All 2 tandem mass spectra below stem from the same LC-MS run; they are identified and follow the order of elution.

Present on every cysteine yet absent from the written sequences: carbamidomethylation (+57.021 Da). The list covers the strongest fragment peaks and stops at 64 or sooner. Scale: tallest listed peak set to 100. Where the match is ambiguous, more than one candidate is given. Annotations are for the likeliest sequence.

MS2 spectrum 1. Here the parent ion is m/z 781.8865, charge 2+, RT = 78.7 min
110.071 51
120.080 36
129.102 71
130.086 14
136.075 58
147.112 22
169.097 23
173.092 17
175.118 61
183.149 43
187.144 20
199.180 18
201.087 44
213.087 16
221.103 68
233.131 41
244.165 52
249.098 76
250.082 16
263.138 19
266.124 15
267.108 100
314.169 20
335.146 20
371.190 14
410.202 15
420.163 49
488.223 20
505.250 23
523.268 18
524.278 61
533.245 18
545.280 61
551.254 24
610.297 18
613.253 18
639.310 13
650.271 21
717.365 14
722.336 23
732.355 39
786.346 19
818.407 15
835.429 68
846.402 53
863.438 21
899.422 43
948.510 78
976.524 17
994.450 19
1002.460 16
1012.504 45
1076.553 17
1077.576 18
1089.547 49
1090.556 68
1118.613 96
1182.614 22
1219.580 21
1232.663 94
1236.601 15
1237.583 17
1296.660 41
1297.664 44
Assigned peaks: 175.118 y1+ | 524.278 y4+ | 639.310 y5+ | 786.346 y6+ | 899.422 y7+ | 1012.504 y8+ | 1182.614 y10+ | 1296.660 y11+ | 717.365 y12++ | 267.108 b2+ | 551.254 b5+ | 835.429 y7-CH4SO+ | 948.510 y8-CH4SO+ | 1118.613 y10-CH4SO+ | 1232.663 y11-CH4SO+ | 249.098 b2-H2O+ | 420.163 b4-H2O+ | 533.245 b5-H2O+ | 110.071 H immonium | 120.080 F immonium | 1297.664 y11+ 13C
Call: EHNGLLLM[Oxidation]DTTFR - 99%
Chemical formula: C67H107N19O22S
Bond coverage: 9 of 12
Source protein: pyruvate carboxylase (MEDL_25754, A0A8S3RTJ0)
Measured neutral mass: 1561.758 Da
Order not fixed by the main ion series: G4-L5, T10-F12

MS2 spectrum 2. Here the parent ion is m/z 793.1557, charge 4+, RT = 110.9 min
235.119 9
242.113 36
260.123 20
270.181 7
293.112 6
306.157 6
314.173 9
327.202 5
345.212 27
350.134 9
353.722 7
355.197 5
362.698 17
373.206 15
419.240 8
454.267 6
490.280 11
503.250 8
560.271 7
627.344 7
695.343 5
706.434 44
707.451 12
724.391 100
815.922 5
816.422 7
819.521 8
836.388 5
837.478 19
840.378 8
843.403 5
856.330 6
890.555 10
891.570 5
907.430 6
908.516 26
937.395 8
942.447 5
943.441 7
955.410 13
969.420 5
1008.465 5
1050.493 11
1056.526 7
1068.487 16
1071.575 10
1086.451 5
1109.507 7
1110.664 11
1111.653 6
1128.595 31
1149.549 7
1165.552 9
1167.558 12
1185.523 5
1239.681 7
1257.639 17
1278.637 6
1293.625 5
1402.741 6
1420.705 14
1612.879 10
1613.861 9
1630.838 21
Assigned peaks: 306.157 y2+ | 419.240 y3+ | 490.280 y4+ | 627.344 y5+ | 314.173 y5++ | 724.391 y6+ | 362.698 y6++ | 837.478 y7+ | 908.516 y8+ | 1071.575 y9+ | 1128.595 y10+ | 1257.639 y11+ | 1420.705 y12+ | 1630.838 y14+ | 815.922 y14++ | 260.123 b3+ | 373.206 b4+ | 242.113 b3-H2O+ | 355.197 b4-H2O+ | 454.267 b5-H2O+ | 345.212 a4+ | 235.119 int(PH) | 270.181 int(GIV) | 293.112 int(YE) | 350.134 int(YEG) | 503.250 int(PIYE) | 560.271 int(PIYEG) | 816.422 y14++ 13C
Call: TTGIVLDSGDGVSHTVPIYEGYALPHAIMR - 90%
Chemical formula: C141H221N37O44S
Bond coverage: 14 of 29
Measured neutral mass: 3168.594 Da
Order not fixed by the main ion series: T1-G3, V5-V16, P17-I18, M29-R30

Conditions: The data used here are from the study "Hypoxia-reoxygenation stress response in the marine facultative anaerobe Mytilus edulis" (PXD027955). The material is from Mytilus edulis. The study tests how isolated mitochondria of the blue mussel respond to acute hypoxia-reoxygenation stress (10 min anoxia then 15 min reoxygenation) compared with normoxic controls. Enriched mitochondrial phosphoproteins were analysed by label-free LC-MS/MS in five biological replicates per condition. Experimental condition: material: digestive gland mitochondria; extract: phosphoprotein enrichment; treatment: normoxic control. Proteolysis: trypsin. The data come from Q Exactive.